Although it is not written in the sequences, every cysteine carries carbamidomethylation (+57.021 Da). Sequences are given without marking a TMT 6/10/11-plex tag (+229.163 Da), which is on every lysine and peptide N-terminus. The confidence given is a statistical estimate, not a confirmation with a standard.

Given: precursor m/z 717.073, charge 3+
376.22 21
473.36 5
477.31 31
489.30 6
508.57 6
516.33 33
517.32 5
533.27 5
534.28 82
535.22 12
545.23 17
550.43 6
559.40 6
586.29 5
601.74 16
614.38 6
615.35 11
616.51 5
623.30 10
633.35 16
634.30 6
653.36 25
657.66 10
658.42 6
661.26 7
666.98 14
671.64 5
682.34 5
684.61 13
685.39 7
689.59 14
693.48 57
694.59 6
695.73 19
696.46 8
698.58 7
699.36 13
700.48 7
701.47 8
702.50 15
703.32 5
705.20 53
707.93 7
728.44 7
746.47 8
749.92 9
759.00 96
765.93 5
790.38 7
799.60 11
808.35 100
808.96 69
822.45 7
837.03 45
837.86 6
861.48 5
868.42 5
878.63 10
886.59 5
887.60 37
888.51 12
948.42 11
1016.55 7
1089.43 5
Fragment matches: y1 (376.22) | y2 (477.31) | y3-H2O (516.33) | b3 (533.27) | y3 (534.28) | y3 iso1 (535.22) | y4-H2O (615.35) | y4-H2O iso1 (616.51) | b11 2+ (623.30) | y4 (633.35) | y4 iso1 (634.30) | b4 (661.26) | b12 2+ (666.98) | b13-H2O 2+ (693.48) | b13 2+ (702.50) | y5-H2O (728.44) | y5 (746.47) | b14-H2O 2+ (749.92) | b14 2+ (759.00) | b15 2+ (808.35) | y15 2+ (808.96) | b16 2+ (837.03) | b17-H2O 2+ (878.63) | y7-H2O (886.59) | b17 2+ (887.60) | b9 (1016.55)
Sequence: GM[Oxidation]VQGGLGATQSALVGTK
Certainty: near certain, 99%
PTMs: oxidation on M2
Intensity explained: 66%
Bond coverage: 10 of 17
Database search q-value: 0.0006
Protein: Perilipin-4 (Plin4, O88492)
Residues: 114-131
Observed mass: 2148.197 Da
Stretches of unproven order: G1-V3, G5-A9, T10-Q11

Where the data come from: Organism: Mus musculus. Protein cleavage by trypsin. MS instrument: Orbitrap Fusion Lumos | fragmentation: CID. Low-resolution MS/MS; allow 0.5 m/z on fragment masses.